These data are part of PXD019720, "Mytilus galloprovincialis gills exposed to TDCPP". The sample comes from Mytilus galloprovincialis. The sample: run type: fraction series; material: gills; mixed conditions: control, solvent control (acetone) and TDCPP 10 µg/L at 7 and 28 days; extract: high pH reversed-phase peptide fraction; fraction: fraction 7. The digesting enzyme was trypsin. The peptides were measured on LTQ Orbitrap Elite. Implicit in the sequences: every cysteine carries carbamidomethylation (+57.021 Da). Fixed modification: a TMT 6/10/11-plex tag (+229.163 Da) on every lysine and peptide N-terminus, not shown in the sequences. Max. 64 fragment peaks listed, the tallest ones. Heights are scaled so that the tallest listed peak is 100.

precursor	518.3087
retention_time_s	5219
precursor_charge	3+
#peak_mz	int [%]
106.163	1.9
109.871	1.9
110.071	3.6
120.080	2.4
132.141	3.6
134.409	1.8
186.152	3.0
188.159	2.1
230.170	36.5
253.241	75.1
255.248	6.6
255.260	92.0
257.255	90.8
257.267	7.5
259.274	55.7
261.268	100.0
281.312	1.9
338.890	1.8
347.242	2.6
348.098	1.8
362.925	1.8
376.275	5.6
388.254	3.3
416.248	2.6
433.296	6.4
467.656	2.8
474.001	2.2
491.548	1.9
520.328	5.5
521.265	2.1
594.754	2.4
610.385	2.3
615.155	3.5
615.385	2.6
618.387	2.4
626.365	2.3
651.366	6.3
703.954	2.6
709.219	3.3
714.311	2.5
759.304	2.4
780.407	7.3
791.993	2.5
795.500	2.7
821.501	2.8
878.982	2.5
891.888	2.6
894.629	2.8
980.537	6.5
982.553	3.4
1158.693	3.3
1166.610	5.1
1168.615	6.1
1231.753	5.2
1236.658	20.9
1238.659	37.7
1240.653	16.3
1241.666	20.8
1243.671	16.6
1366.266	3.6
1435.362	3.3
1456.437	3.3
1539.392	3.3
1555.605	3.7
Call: WKEMSGK (fairly high)
Elemental formula: C62[13C]12H120N13[15N]3O17S | Monoisotopic mass: 1551.9052 Da | Intensity explained: 10% | From protein: High mobility group protein B1 (MGAL_10B077304, A0A8B6H1K1) | Position in protein: 48-54 | Measured neutral mass: 1551.904 Da
Fragment annotation: 376.275: y1+, 433.296: y2+, 520.328: y3+, 651.366: y4+, 780.407: y5+, 416.248: b1+, 388.254: a1+, 230.170: cleaved tag